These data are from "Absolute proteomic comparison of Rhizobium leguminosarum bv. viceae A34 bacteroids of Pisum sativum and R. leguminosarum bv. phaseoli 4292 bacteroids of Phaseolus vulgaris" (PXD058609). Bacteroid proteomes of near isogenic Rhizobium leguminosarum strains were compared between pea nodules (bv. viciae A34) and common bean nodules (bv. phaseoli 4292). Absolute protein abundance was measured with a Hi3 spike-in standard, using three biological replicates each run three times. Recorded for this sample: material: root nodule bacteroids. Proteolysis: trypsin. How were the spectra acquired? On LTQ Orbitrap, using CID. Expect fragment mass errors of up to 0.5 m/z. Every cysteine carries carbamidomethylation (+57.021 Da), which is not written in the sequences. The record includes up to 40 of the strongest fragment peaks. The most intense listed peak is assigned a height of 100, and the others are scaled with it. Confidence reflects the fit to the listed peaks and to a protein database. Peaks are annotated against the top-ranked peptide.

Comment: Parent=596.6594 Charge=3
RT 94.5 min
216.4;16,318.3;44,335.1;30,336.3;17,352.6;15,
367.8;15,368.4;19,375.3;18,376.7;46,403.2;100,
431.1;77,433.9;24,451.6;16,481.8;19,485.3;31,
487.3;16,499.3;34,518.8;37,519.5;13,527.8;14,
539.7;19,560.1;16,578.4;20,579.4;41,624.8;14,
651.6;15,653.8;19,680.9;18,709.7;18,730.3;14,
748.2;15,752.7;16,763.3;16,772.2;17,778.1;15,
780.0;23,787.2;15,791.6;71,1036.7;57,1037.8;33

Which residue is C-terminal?
Lysine (K)

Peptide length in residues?
The peptide is 15 residues long.

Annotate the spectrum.
- y_6, 791.6
- y_8 +NM, 1036.7
- y_8 2+, 518.8
- y_10 2+ +LV, 624.8
- y_13 2+ +LPN, 787.2
- b_2 +SK, 216.4
- b_7, 752.7
- b_7 2+, 376.7
- b_8 2+ +N, 433.9
- b_9 2+ +M, 499.3
- y_13-H2O 2+, 778.1
- y_8 iso1, 1037.8

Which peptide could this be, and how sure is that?
  SKLPNLVNMWDVIMK: 0.98